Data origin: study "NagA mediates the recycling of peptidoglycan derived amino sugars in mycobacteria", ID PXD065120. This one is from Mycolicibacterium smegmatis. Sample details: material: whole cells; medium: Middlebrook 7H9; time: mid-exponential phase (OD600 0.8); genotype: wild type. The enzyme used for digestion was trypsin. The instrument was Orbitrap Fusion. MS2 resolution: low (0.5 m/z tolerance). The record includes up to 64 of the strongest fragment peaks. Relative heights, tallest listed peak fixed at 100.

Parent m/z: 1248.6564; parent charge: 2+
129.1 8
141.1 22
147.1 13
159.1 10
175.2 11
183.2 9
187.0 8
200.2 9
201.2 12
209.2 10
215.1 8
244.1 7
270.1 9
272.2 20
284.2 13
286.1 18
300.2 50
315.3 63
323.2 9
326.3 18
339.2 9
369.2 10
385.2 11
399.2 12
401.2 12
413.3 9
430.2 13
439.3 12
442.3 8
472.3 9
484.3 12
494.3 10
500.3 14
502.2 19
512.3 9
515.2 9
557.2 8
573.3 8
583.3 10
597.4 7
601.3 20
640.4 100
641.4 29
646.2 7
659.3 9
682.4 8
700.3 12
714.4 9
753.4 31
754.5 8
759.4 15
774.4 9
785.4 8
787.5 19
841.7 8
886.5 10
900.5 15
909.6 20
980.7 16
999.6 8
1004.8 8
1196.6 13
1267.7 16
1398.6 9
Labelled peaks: y1 147.1, y3 315.3, y4 430.2, y6 640.4, y7 753.4, y9 909.6, y10 980.7, y12 1196.6, y13 1267.7, y14 1398.6, b2 300.2, b3 399.2, b4 500.3, b7 787.5, b8 900.5, b9 999.6, y1-H2O 129.1, y2-H2O 200.2, y2-NH3 201.2, y4-NH3 413.3, b5-H2O 597.4, a2 272.2, a4 472.3, a7 759.4, imm W 159.1, y6 isotope 641.4, y7 isotope 754.5
First choice: IWVTDDGLVVMASEAGVLPLDPAK, probability 99%
Modifications: none
Precursor neutral mass: 2495.298 Da
Order not fixed by the main ion series: I1-W2, D5-G7, S13-E14, G16-V17, P19-L20, P22-A23